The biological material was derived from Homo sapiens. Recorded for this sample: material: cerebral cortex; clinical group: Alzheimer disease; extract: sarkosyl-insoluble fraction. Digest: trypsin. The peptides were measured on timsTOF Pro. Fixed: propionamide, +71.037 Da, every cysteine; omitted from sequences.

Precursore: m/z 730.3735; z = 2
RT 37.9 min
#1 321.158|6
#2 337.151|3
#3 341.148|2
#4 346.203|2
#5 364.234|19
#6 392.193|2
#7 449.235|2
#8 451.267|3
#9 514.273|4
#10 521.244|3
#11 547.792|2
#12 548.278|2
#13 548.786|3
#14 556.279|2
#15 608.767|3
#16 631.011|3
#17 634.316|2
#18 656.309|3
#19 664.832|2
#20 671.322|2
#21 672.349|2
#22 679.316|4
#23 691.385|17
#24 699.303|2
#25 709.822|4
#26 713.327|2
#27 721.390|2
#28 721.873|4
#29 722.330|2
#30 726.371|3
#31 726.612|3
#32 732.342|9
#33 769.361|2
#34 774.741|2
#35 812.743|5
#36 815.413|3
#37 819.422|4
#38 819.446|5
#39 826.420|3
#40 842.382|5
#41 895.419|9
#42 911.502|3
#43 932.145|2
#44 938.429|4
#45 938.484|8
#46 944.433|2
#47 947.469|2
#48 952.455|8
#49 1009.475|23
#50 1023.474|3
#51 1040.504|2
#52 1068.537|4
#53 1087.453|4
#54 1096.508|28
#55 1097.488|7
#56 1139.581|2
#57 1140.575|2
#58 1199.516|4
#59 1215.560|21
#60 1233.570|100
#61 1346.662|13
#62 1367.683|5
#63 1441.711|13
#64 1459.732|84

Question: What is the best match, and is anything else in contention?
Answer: IIHSGGFNLEACK (confidence 0.99)

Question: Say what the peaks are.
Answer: y11 = 1233.570, precursor = 1459.732, y10 = 1096.508, y9 = 1009.475, y11-H2O = 1215.560, b3 = 364.234, y12 = 1346.662, y7 = 895.419, y8 = 952.455, y2 = 321.158, b10 = 1068.537, y4 = 521.244, y11-NH3++ = 608.767, b4 = 451.267, b8 = 826.420, y5 = 634.316, b11 M+1 = 1140.575, b11 = 1139.581, y12-H2O++ = 664.832, y3 = 392.193

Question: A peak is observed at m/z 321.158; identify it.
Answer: It is y2 at m/z 321.158: the last 2 residues (CK), charge 1+.